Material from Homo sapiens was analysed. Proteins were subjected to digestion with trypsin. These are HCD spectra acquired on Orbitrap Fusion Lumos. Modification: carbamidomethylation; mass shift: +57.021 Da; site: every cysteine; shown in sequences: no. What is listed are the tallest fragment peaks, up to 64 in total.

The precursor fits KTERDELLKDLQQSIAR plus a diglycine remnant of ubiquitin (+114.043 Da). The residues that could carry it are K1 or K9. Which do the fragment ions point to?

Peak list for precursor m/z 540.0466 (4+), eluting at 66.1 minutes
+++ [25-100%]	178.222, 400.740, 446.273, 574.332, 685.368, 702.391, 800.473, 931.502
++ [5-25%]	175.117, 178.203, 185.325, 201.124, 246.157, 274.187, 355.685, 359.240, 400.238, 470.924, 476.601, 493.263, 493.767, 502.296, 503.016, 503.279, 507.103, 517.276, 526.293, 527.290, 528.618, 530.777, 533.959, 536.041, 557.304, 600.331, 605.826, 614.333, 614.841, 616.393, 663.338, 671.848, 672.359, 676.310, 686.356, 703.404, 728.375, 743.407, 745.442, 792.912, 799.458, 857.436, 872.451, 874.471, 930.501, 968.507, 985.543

The site of modification is K9; the peptide is KTERDELLK(gg)DLQQSIAR. Looking at y14 3+ at 600.331 and b7 at 872.451, the match is with K9, not with K1.

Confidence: very high
Fragment assignments: y1 175.117; int(SI) 201.124; y2 246.157; y3 359.240; y4 446.273; b12 3+ 528.618; y5-NH3 557.304; y5 574.332; y14 3+ 600.331; b9-NH3 2+ 605.826; b9 2+ 614.333; b10-NH3 2+ 663.338; b10 2+ 671.848; y6-NH3 685.368; y6 702.391; b7 872.451; y8 930.501; b8-NH3 968.507